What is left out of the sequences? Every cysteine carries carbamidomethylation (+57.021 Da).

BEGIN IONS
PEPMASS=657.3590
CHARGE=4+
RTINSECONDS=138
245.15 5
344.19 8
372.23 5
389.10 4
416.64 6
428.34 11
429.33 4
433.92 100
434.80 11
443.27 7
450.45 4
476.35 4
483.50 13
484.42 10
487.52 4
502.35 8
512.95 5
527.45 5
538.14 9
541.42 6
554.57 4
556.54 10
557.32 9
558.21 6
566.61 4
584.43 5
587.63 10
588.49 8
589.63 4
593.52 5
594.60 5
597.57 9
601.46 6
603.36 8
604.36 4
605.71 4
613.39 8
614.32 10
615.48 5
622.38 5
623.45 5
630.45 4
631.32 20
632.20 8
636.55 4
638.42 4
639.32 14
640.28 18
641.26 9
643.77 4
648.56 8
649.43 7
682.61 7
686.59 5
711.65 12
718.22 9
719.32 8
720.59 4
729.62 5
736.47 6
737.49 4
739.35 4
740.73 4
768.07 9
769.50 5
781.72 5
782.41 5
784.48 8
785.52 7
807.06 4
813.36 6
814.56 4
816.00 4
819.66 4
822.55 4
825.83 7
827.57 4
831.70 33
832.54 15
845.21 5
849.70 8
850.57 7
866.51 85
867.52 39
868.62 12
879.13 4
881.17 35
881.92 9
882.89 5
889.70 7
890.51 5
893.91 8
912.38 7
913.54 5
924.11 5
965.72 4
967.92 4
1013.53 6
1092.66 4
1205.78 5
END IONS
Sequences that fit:
1. SEATLFSLQDLIDEVVPEVLPAIK, 99%
Mods: none; Molecular formula: C120H196N26O39; Calculated monoisotopic mass: 2625.4153 Da; Mass error: -3.2 ppm; Matched intensity: 50%; Cleavages seen: 12 of 23; Neutral mass: 2625.407 Da; Residues the ladder does not order: S1-T4, F6-S7, L8-D10, I12-D13, E14-V15, P21-K24
Peak identities: 428.34: y4 | 541.42: y5 | 640.28: y6 | 769.50: y7 | 866.51: y8 | 433.92: y8(2+) | 965.72: y9 | 483.50: y9(2+) | 597.57: y11(2+) | 711.65: y13(2+) | 768.07: y14(2+) | 389.10: b4 | 502.35: b5 | 736.47: b7 | 603.36: b11(2+) | 831.70: b15(2+) | 881.17: b16(2+) | 631.32: b6-H2O | 718.22: b7-H2O | 429.33: y4 M+1 | 632.20: b6-H2O M+1 | 641.26: y6 M+1 | 867.52: y8 M+1

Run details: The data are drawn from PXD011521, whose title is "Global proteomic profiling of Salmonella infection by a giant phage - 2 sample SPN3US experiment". For digestion, trypsin was used. Tandem mass spectra were obtained on LTQ Orbitrap Velos. Fragment m/z values are accurate only to about 0.5.